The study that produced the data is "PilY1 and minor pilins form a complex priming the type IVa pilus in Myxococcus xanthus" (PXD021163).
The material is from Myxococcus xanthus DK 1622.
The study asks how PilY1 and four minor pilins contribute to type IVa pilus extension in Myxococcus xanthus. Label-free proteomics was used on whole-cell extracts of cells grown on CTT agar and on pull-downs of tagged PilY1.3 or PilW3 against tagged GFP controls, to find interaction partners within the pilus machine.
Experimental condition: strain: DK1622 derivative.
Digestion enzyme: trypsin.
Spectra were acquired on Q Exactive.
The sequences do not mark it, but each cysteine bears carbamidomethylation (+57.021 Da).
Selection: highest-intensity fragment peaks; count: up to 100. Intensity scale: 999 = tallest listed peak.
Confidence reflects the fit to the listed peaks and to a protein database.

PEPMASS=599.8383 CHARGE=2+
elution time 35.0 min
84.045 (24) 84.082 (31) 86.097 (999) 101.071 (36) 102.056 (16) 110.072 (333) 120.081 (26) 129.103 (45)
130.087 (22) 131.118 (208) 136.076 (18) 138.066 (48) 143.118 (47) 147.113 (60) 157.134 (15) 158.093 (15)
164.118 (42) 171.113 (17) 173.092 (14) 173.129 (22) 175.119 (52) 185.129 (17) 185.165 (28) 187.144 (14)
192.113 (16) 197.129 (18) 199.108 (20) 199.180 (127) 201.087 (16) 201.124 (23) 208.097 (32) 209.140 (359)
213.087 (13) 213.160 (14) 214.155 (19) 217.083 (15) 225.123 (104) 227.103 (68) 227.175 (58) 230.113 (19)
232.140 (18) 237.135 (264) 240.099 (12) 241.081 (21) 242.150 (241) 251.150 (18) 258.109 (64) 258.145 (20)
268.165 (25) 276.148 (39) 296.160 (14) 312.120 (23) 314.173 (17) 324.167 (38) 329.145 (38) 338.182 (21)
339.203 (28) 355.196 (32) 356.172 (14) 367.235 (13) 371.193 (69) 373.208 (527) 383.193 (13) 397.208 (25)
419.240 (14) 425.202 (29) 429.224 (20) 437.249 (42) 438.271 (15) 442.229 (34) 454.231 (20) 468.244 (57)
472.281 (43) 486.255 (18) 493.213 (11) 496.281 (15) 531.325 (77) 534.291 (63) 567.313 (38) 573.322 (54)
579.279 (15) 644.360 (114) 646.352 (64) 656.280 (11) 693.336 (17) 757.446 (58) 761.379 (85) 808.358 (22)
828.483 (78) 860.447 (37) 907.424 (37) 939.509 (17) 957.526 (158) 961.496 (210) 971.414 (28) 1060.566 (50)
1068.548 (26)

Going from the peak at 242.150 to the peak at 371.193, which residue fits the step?
The peaks are 129.043 apart, matching glutamate (E) with residue mass 129.043.

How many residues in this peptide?
Residues: 11.

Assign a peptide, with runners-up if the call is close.
IQEALATVPEK
Chance of being right: 99%

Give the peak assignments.
immonium E-H2O: 84.045
immonium K-NH3: 84.082
immonium L/I: 86.097
immonium Q: 101.071
immonium E: 102.056
y1-H2O+: 129.103
y1-NH3+: 130.087
y1+: 147.113
AL-CO internal: 157.134
AT internal: 173.092
TV-CO internal: 173.129
AL internal: 185.129
VP internal: 197.129
PE-CO internal: 199.108
EA internal: 201.087
TV internal: 201.124
a2+: 214.155
b2-NH3+: 225.123
PE internal: 227.103
QE-CO internal: 230.113
QE-H2O internal: 240.099
b2+: 242.150
QE internal: 258.109
y2-H2O+: 258.145
y6-NH3++: 314.173
QEA internal: 329.145
y3-H2O+: 355.196
b3+: 371.193
y3+: 373.208
b4-NH3+: 425.202
b4+: 442.229
y4+: 472.281
y10-H2O++: 534.291
y5+: 573.322
y6+: 644.360
y7+: 757.446
y8+: 828.483
y9-H2O+: 939.509
y9+: 957.526
y10-NH3+: 1068.548

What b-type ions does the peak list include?
b2, b3 and b4.

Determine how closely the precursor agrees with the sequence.
Using the theoretical m/z of 599.8375, one obtains an error of +1.3 ppm.

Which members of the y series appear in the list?
y1, y3, y4, y5, y6, y7, y8 and y9.

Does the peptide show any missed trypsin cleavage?
Zero.